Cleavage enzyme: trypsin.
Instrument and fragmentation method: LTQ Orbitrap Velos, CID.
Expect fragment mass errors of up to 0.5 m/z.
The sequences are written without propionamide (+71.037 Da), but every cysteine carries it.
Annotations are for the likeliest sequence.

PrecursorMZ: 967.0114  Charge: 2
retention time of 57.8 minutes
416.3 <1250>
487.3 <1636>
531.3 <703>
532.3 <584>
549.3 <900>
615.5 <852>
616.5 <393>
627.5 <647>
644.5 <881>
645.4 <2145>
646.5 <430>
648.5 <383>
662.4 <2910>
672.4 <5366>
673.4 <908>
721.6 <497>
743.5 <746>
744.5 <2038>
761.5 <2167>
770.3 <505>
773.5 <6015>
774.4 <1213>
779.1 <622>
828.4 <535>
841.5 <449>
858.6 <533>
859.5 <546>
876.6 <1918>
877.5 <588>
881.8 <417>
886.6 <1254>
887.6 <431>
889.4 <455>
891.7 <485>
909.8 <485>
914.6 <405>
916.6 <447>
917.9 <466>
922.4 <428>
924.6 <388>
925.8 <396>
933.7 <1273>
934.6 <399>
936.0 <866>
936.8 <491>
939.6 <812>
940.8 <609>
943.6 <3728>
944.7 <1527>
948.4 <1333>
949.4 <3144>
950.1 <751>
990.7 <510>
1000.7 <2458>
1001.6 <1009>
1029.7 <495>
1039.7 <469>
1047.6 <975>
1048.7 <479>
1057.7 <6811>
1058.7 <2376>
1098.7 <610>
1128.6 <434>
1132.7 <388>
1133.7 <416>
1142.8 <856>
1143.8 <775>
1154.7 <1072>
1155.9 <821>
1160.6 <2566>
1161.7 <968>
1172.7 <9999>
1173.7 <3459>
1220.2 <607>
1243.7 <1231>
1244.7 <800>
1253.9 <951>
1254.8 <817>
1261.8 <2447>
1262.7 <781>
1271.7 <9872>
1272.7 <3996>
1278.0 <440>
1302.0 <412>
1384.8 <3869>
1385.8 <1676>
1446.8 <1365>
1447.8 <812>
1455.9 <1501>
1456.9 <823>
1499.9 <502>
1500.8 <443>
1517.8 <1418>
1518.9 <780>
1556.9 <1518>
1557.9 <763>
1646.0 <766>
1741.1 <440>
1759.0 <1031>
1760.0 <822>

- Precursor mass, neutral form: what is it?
  1932.008 Da; that is (m/z − 1.00728) times 2.

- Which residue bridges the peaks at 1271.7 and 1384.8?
  A gap of 113.1 fits leucine or isoleucine (L/I), residue mass 113.1.

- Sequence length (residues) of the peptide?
  A total of 20 residues.

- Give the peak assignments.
  y(4) at 416.3, y(5) at 487.3, b(5)-H2O at 531.3, b(5) at 549.3, y(6) at 615.5, y(6) isotope at 616.5, b(6)-H2O at 644.5, b(6)-NH3 at 645.4, b(6)-NH3 isotope at 646.5, b(6) at 662.4, y(7) at 672.4, y(7) isotope at 673.4, b(7)-H2O at 743.5, b(7)-NH3 at 744.5, b(7) at 761.5, y(8) at 773.5, y(8) isotope at 774.4, y(17)++ at 779.1, b(8)-H2O at 858.6, b(8)-NH3 at 859.5, b(8) at 876.6, b(8) isotope at 877.5, y(9) at 886.6, y(9) isotope at 887.6, b(9)-NH3 at 916.6, b(9) at 933.7, b(9) isotope at 934.6, y(10) at 943.6, y(10) isotope at 944.7, b(10) at 990.7, y(11) at 1000.7, y(11) isotope at 1001.6, b(11)-H2O at 1029.7, y(12)-H2O at 1039.7, b(11) at 1047.6, b(11) isotope at 1048.7, y(12) at 1057.7, y(12) isotope at 1058.7, a(12) at 1132.7, y(13)-H2O at 1154.7, b(12) at 1160.6, b(12) isotope at 1161.7, y(13) at 1172.7, y(13) isotope at 1173.7, b(13)-H2O at 1243.7, b(13)-H2O isotope at 1244.7, b(13) at 1261.8, b(13) isotope at 1262.7, y(14) at 1271.7, y(14) isotope at 1272.7, y(15) at 1384.8, y(15) isotope at 1385.8, b(15) at 1446.8, b(15) isotope at 1447.8, y(16) at 1455.9, y(16) isotope at 1456.9, b(16)-H2O at 1499.9, b(16) at 1517.8, b(16) isotope at 1518.9, y(17) at 1556.9, b(18) at 1646.0, b(19)-H2O at 1741.1, b(19) at 1759.0, b(19) isotope at 1760.0

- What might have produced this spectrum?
  1) YNVTAIVDGGGLTGQAGALR - 0.99

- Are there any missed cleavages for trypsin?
  No, none.

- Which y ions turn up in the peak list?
  y4, y5, y6, y7, y8, y9, y10, y11, y12, y13, y14, y15, y16 and y17.

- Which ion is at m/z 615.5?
  The signal at m/z 615.5 corresponds to y(6), namely the last 6 residues (QAGALR), charge 1+.